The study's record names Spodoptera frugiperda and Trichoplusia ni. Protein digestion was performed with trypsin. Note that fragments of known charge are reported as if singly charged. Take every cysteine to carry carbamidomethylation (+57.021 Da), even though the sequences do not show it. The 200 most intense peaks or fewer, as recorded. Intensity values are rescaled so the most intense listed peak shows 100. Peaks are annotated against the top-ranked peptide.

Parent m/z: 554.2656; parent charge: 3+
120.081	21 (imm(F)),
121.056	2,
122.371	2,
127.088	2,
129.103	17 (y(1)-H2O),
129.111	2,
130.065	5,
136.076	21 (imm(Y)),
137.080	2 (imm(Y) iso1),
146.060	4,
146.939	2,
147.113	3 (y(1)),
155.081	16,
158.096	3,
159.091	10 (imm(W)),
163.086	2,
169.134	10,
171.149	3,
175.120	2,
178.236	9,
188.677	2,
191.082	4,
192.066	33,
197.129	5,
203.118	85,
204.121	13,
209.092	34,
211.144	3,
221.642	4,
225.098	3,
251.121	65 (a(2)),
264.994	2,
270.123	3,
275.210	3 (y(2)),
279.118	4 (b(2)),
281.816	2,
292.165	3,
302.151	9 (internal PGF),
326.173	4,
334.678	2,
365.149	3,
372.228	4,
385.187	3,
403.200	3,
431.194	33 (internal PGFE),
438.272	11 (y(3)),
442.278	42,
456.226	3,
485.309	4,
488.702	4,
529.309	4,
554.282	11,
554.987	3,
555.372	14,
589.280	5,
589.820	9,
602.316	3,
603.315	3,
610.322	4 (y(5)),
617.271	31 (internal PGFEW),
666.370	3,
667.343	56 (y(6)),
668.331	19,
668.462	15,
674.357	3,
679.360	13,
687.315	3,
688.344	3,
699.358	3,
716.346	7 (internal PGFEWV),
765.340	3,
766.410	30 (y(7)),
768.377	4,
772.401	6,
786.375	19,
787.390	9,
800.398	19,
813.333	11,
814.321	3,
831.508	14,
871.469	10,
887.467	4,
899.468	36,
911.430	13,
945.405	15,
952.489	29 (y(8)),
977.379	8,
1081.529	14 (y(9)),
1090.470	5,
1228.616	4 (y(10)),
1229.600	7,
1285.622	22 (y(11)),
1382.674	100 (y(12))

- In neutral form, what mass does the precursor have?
  Neutral mass: 1659.775 Da; formula: (m/z − 1.00728) × 3.

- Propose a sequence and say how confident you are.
  FMPGFEWVGGDYKK
Match confidence: firm

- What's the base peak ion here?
  You are looking at y(12) at m/z 1382.674, which corresponds to the last 12 residues (PGFEWVGGDYKK), charge 1+.

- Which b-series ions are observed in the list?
  b2.

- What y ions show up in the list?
  y1, y2, y3, y5, y6, y7, y8, y9, y10, y11 and y12.

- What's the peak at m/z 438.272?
  It is y(3) at m/z 438.272: the last 3 residues (YKK), charge 1+.